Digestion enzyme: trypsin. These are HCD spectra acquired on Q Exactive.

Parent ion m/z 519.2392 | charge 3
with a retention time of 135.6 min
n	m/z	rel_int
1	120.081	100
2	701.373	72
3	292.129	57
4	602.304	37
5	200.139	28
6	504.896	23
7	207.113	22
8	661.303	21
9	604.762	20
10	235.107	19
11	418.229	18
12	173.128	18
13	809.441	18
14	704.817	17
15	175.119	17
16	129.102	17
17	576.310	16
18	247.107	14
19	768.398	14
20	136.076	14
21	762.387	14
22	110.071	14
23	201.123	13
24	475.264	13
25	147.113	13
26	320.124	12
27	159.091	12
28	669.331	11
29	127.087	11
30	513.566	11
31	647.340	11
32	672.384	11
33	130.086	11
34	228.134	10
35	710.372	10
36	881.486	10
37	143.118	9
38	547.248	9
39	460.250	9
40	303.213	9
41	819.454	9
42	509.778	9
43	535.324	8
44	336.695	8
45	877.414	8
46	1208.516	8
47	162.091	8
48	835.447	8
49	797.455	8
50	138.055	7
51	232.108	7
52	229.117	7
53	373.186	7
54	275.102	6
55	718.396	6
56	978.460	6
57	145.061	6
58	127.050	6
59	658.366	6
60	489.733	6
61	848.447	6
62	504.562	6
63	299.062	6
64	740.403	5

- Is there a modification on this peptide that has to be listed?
  No modifications to list.

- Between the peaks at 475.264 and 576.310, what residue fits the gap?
  gap=101.046; residue=threonine (T); residue mass=101.048

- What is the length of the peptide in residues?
  13 amino acid residues.

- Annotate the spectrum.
  147.113 = y1 +K, 303.213 = y2 +R, 475.264 = y4 +GD, 576.310 = y5 +T, 762.387 = y6 +W, 877.414 = y7 +D, 978.460 = y8 +T, 489.733 = y8²⁺, 547.248 = y9²⁺ +D, 1208.516 = y10 +D, 604.762 = y10²⁺, 661.303 = y11²⁺ +I, 704.817 = y12²⁺ +S, 235.107 = b2 +FS, 129.102 = y1-H2O, 130.086 = y1-NH3, 373.186 = y6-NH3²⁺, 207.113 = a2, 513.566 = precursor-NH3³⁺, 120.081 = F immonium, 159.091 = W immonium

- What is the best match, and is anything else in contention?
  1. FSIDDTDWTGDRK | firm
Probably mixed in: SGRPVDGVIHFAGLK, 3+, precursor 518.29. Ions: 145.061 = b2, 535.324 = y5, 669.331 = b7, 672.384 = y6, 768.398 = b8, 881.486 = b9